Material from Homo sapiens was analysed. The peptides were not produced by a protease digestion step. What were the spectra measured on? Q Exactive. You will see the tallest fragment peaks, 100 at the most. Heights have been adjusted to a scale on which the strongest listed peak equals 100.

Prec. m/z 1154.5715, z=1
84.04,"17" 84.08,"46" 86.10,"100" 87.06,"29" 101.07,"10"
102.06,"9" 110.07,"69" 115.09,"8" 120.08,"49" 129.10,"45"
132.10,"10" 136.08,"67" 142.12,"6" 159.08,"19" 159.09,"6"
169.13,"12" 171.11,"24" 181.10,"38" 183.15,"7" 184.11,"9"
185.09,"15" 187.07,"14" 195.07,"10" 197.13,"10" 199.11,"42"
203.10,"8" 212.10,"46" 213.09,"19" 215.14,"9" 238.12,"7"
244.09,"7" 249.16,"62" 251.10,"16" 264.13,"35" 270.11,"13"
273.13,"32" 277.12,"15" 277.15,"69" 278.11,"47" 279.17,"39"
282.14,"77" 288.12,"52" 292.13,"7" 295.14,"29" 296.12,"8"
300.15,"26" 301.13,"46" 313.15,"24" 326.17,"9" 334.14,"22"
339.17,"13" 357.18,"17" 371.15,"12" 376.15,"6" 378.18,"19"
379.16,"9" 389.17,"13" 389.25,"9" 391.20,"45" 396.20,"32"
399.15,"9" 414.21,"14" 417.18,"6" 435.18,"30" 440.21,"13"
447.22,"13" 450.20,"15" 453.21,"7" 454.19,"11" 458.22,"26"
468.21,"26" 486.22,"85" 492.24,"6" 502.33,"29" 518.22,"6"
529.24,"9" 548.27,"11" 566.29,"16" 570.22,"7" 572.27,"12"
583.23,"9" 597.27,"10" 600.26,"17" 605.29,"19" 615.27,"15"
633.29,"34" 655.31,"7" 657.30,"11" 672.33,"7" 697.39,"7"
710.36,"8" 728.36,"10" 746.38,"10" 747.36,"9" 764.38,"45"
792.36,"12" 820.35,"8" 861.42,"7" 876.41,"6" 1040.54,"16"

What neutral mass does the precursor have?
In daltons, 1153.564, from (m/z − 1.00728) × 1.

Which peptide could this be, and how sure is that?
IYNPTTGEFL (almost certain)

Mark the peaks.
| m/z | ion |
|---|---|
| 84.04 | Imm-E-H2O |
| 86.10 | Imm-L/I |
| 87.06 | Imm-N |
| 102.06 | Imm-E |
| 120.08 | Imm-F |
| 132.10 | y1 |
| 136.08 | Imm-Y |
| 249.16 | a2 |
| 270.11 | TGE-H2O internal |
| 277.15 | b2 |
| 279.17 | y2 |
| 282.14 | PTT-H2O internal |
| 288.12 | TGE internal |
| 295.14 | NPT-H2O internal |
| 300.15 | PTT internal |
| 313.15 | NPT internal |
| 334.14 | GEF internal |
| 357.18 | PTTG internal |
| 391.20 | b3 |
| 435.18 | TGEF internal |
| 447.22 | y4-H2O |
| 486.22 | PTTGE internal |
| 548.27 | y5-H2O |
| 566.29 | y5 |
| 572.27 | b5-NH3 |
| 633.29 | PTTGEF internal |
| 672.33 | b6-H2O |
| 764.38 | y7 |
| 876.41 | b8 |

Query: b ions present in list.
b2, b3 and b8.